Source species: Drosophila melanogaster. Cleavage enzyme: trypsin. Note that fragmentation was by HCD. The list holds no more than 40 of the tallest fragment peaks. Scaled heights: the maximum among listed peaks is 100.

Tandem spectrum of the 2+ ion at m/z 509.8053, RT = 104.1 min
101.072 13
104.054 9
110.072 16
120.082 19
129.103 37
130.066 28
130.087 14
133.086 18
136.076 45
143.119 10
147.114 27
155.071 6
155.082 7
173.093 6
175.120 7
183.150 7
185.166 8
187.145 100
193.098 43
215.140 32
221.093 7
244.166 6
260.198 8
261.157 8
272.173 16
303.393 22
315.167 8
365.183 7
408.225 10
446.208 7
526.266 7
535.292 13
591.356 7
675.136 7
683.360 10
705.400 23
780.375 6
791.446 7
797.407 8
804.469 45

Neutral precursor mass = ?
Taking the proton mass 1.00728 off the m/z and then multiplying by 2 gives 1017.596 Da.

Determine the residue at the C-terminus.
Lysine, i.e. K.

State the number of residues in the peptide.
It has 9 residues.

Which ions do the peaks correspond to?
y1 = 147.114 | y2 = 260.198 | y5 = 591.356 | y6 = 705.400 | y7 = 804.469 | b2 = 215.140 | y1-H2O = 129.103 | y1-NH3 = 130.087 | a2 = 187.145 | int. NSL = 315.167 | int. NSLM = 446.208 | immonium M = 104.054

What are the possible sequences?
- TLVNSLMIK, 99%

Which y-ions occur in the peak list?
y1, y2, y5, y6 and y7.

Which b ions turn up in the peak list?
b2.

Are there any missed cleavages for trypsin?
No.